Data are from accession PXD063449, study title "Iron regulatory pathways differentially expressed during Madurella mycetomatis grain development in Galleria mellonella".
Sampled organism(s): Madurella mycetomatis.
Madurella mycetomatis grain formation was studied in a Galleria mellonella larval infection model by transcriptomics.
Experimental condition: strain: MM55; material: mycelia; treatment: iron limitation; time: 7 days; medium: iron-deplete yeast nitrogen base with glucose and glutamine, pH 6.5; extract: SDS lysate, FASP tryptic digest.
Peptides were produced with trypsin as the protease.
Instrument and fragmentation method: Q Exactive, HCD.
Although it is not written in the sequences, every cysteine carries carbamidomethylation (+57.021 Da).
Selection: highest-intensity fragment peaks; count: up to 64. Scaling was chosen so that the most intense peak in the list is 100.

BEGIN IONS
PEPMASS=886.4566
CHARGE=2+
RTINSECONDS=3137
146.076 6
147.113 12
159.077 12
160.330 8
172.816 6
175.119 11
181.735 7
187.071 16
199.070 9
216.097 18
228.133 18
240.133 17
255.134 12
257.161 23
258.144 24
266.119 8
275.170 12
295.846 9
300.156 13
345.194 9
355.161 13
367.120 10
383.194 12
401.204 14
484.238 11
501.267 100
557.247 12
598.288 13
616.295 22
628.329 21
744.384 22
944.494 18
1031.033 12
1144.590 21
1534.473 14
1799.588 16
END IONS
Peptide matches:
1. N(+0.98)ALTNLAETVKDPEQK [secure, 98%]
Mods: deamidation on N1; Formula: C75H126N20O29; Precursor mass error: -0.7 ppm; Bonds covered: 10 of 15; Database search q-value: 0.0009; From protein: UTP--glucose-1-phosphate uridylyltransferase (MMYC01_210161, A0A175VPZ3); Residues the ladder does not order: N1-A2, N5-L6, A7-E8, T9-V10, P13-E14
Fragment annotation:
147.11	y1
275.17	y2
501.27	y4
616.30	y5
744.38	y6
944.49	y8
1144.59	y10
187.07	b2
300.16	b3
401.20	b4
628.33	b6
257.16	y2-H2O
258.14	y2-NH3
484.24	y4-NH3
598.29	y5-H2O
383.19	b4-H2O
159.08	a2
216.10	int. TN
228.13	int. NL
355.16	int. PEQ